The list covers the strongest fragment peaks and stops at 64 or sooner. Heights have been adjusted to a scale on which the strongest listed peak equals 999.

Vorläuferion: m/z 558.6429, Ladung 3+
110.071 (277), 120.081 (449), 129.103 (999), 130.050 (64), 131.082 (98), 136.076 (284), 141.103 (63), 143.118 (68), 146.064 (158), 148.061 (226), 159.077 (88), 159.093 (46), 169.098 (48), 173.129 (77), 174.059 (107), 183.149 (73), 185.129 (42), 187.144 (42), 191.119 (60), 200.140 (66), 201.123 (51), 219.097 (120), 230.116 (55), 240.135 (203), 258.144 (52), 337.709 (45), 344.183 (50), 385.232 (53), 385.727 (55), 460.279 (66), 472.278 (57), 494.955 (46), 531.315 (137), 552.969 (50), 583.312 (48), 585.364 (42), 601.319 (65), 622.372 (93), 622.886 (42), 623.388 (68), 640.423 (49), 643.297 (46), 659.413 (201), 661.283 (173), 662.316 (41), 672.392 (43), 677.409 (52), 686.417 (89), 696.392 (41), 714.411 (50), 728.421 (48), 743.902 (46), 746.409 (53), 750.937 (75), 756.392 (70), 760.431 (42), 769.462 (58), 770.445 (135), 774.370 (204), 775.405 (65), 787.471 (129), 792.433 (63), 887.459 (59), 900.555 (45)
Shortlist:
#1 [Acetyl]-MEKTELIQKAKLAE (confidence 99%)
PTMs: acetylation on the N-terminus | Elemental formula: C73H128N18O24S | Mass error: -0.1 ppm | Share of listed intensity explained: 38% | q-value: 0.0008 | Source protein: 14-3-3 protein theta (YWHAQ, P27348) | Residues: 1-14 | Order not shown by the fragments: T4-E5, K11-L12
Annotation:
y1	148.061
y2	219.097
y4	460.279
y5	531.315
y6	659.413
y7	787.471
y8	900.555
y11++	622.372
y12++	686.417
y13++	750.937
b1	174.059
b5	661.283
b6	774.370
b7	887.459
b12++	728.421
y1-H2O	130.050
y7-H2O	769.462
y7-NH3	770.445
y7-H2O++	385.232
y7-NH3++	385.727
y12-H2O++	677.409
a1	146.064
p-NH3+++	552.969
internal TEL	344.183
internal KTEL	472.278

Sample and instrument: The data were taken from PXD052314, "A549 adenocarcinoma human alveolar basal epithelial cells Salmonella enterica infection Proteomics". The study covers Escherichia coli and Homo sapiens. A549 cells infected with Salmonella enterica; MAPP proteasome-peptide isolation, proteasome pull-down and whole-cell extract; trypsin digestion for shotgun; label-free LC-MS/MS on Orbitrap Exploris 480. Conditions of this sample: strain: A549; material: cells. Was there a digestion step? No, the peptides were measured without protease treatment. Run on Orbitrap Exploris 480, fragmented with HCD.